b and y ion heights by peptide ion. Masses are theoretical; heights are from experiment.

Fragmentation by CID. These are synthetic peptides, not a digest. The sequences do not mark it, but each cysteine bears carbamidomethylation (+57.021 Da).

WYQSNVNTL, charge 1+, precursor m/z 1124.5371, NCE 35
347.193 1 y3
350.150 2 b2
478.208 8 b3
560.304 1 y5
565.241 6 b4
647.336 5 y6
679.283 9 b5
775.394 20 y7
778.352 100 b6
892.395 40 b7
938.458 4 y8
993.442 55 b8

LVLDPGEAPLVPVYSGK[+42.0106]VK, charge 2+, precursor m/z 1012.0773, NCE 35
416.287 1 y3
441.271 3 b4
473.308 1 y4
560.340 3 y5
595.345 1 b6
650.387 1 y12 2+
723.404 6 y6
724.388 15 b7
791.946 75 y15 2+
795.425 45 b8
822.472 1 y7
849.459 11 y16 2+
892.477 5 b9
906.001 7 y17 2+
919.525 100 y8
939.025 2 b18 2+
955.535 1 y18 2+
1018.593 5 y9
1104.630 54 b11
1131.677 2 y10
1228.730 89 y11
1299.767 28 y12
1300.751 11 b13
1428.810 3 y13
1463.814 2 b14
1485.831 2 y14
1582.884 14 y15
1697.911 1 y16

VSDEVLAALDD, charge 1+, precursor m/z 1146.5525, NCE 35
431.177 2 b4
504.230 2 y5
530.246 2 b5
617.314 8 y6
643.330 9 b6
714.367 27 b7
716.383 2 y7
785.404 75 b8
898.488 100 b9
1013.515 41 b10

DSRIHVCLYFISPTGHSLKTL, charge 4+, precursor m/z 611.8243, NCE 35
233.150 8 y2
286.168 8 y8 3+
305.159 8 b5 2+
354.693 8 b6 2+
434.708 31 b7 2+
472.251 8 b4
474.329 4 y4
477.274 23 y9 2+
488.601 4 y13 3+
491.250 27 b8 2+
497.919 12 b12 3+
520.790 23 y10 2+
526.296 8 y14 3+
561.361 12 y5
563.952 12 b14 3+
572.782 38 b9 2+
577.332 19 y11 2+
579.640 31 y15 3+
582.959 100 b15 3+
628.646 8 b16 3+
646.316 65 b10 2+
650.867 23 y12 2+
657.656 19 b17 3+
658.349 4 y17 3+
696.043 15 y18 3+
698.420 4 y6
702.858 38 b11 2+
708.379 15 b6
732.398 42 y13 2+
738.049 23 b19 3+
746.374 23 b12 2+
748.077 8 y19 3+
755.441 8 y7
771.732 19 b20 3+
777.088 12 y20 3+
788.940 15 y14 2+
794.901 12 b13 2+
856.489 4 y8
868.956 15 y15 2+
953.541 8 y9
981.493 8 b8
1040.573 8 y10
1042.523 15 b18 2+
1043.561 8 y18 2+

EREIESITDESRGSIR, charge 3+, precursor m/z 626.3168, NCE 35
286.151 8 b2
288.203 2 y2
329.164 4 b5 2+
338.198 57 y6 2+
375.235 2 y3
402.720 100 y7 2+
415.194 6 b3
432.257 17 y4
460.233 6 y8 2+
479.746 2 b8 2+
510.757 11 y9 2+
528.278 4 b4
567.299 8 y10 2+
588.358 2 y5
601.780 11 b10 2+
610.815 72 y11 2+
657.320 15 b5
675.390 26 y6
723.347 9 b12 2+
731.878 25 y13 2+
744.352 11 b6
795.374 11 b14 2+
796.400 45 y14 2+
804.432 4 y7
851.916 28 b15 2+
857.436 9 b7
958.484 2 b8
1073.511 32 b9
1202.554 11 b10

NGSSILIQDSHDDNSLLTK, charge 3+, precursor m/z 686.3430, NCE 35
259.104 2 b3
346.136 1 b4
459.220 2 b5
521.762 4 y9 2+
565.278 9 y10 2+
572.304 3 b6
743.363 59 y13 2+
790.430 3 y7
799.905 97 y14 2+
813.446 1 b8
848.892 2 b16 2+
856.447 39 y15 2+
899.963 100 y16 2+
905.457 3 y8
943.479 34 y17 2+
955.958 1 b18 2+
971.989 9 y18 2+